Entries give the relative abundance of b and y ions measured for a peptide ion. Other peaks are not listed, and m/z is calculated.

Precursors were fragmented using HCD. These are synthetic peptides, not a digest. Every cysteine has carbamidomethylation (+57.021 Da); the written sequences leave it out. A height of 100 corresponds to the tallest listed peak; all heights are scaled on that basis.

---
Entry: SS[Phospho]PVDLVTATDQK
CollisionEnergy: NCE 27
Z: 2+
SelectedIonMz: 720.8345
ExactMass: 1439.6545
mzs: [147.113, 275.171, 390.198, 491.246, 562.283, 566.186, 593.819, 663.331, 679.270, 762.399, 875.483, 990.510, 1089.579, 1166.498, 1186.631]
intensities: [32, 31, 8, 14, 17, 2, 86, 100, 2, 47, 21, 42, 39, 4, 9]
ion: ["y1", "y2", "y3", "y4", "y5", "b5", "y11(2+)", "y6", "b6", "y7", "y8", "y9", "y10", "b11", "y11"]

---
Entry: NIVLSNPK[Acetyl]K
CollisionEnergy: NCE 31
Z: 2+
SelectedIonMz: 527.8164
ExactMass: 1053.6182
mzs: [147.113, 228.134, 317.218, 327.203, 414.271, 440.287, 528.314, 615.346, 728.430, 738.414, 827.499]
intensities: [2, 49, 3, 23, 47, 1, 11, 33, 54, 1, 100]
ion: ["y1", "b2", "y2", "b3", "y3", "b4", "y4", "y5", "y6", "b7", "y7"]

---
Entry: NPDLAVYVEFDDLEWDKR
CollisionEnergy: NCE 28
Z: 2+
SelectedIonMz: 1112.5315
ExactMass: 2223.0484
mzs: [175.119, 212.103, 303.214, 327.130, 418.241, 440.214, 511.251, 604.320, 610.320, 733.363, 773.383, 846.447, 857.410, 872.451, 892.928, 949.470, 961.474, 1001.494, 1006.984, 1055.510, 1076.501, 1223.569, 1352.612, 1451.680, 1614.743, 1713.812, 1784.849]
intensities: [17, 28, 50, 17, 11, 44, 100, 17, 78, 11, 39, 28, 11, 28, 11, 22, 28, 11, 17, 22, 22, 39, 44, 44, 50, 11, 6]
ion: ["y1", "b2", "y2", "b3", "y3", "b4", "b5", "y4", "b6", "y5", "b7", "y6", "y13(2+)", "b8", "y14(2+)", "y15(2+)", "y7", "b9", "y16(2+)", "y17(2+)", "y8", "y9", "y10", "y11", "y12", "y13", "y14"]

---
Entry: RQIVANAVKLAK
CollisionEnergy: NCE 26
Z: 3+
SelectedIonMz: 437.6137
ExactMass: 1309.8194
mzs: [147.113, 199.629, 218.150, 230.168, 249.163, 279.702, 284.682, 285.167, 315.221, 331.234, 341.703, 372.242, 377.222, 398.251, 407.761, 426.756, 457.295, 459.329, 497.319, 547.346, 558.397, 568.357, 582.864, 629.434, 682.399, 743.477, 753.437, 814.515, 852.505]
intensities: [25, 3, 12, 3, 28, 11, 11, 18, 18, 22, 12, 25, 21, 100, 18, 3, 3, 39, 67, 14, 37, 46, 17, 25, 29, 24, 17, 18, 11]
ion: ["y1", "b3(2+)", "y2", "y4(2+)", "b4(2+)", "y5(2+)", "b5(2+)", "b2", "y6(2+)", "y3", "b6(2+)", "y7(2+)", "b7(2+)", "b3", "y8(2+)", "b8(2+)", "y9(2+)", "y4", "b4", "b10(2+)", "y5", "b5", "b11(2+)", "y6", "b6", "y7", "b7", "y8", "b8"]

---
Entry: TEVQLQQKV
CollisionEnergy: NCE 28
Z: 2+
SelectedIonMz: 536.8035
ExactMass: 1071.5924
mzs: [118.086, 231.098, 246.181, 330.166, 372.224, 374.240, 421.758, 458.225, 486.280, 502.298, 571.309, 615.382, 699.367, 743.441, 827.426, 842.509, 971.552]
intensities: [3, 100, 16, 17, 2, 8, 14, 11, 3, 13, 8, 34, 5, 41, 5, 79, 5]
ion: ["y1", "b2", "y2", "b3", "y6(2+)", "y3", "y7(2+)", "b4", "y8(2+)", "y4", "b5", "y5", "b6", "y6", "b7", "y7", "y8"]

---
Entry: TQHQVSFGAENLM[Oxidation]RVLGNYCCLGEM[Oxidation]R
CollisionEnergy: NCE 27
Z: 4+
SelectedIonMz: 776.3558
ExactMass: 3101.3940
mzs: [175.119, 230.114, 311.155, 322.154, 367.172, 391.170, 451.197, 471.186, 495.231, 508.218, 539.260, 543.254, 552.717, 594.299, 600.276, 621.302, 656.818, 681.331, 721.353, 781.333, 808.386, 828.400, 857.920, 885.421, 895.894, 914.462, 941.364, 942.973, 952.436, 956.458, 999.994, 1009.457, 1073.979, 1081.526, 1085.501, 1104.427, 1138.008, 1241.557, 1275.491]
intensities: [22, 6, 6, 17, 11, 11, 6, 17, 11, 100, 11, 11, 11, 22, 11, 50, 11, 11, 17, 78, 11, 6, 44, 17, 11, 50, 50, 22, 6, 11, 67, 17, 6, 22, 11, 6, 6, 6, 11]
ion: ["y1", "b2", "y5(2+)", "y2", "b3", "y6(2+)", "y3", "y7(2+)", "b4", "y4", "b14(3+)", "b10(2+)", "y8(2+)", "b5", "b11(2+)", "y5", "b12(2+)", "b6", "b19(3+)", "y6", "b14(2+)", "b7", "b15(2+)", "b8", "y14(2+)", "b16(2+)", "y7", "b17(2+)", "y15(2+)", "b9", "b18(2+)", "y16(2+)", "y17(2+)", "b19(2+)", "b10", "y8", "y19(2+)", "b21(2+)", "y10"]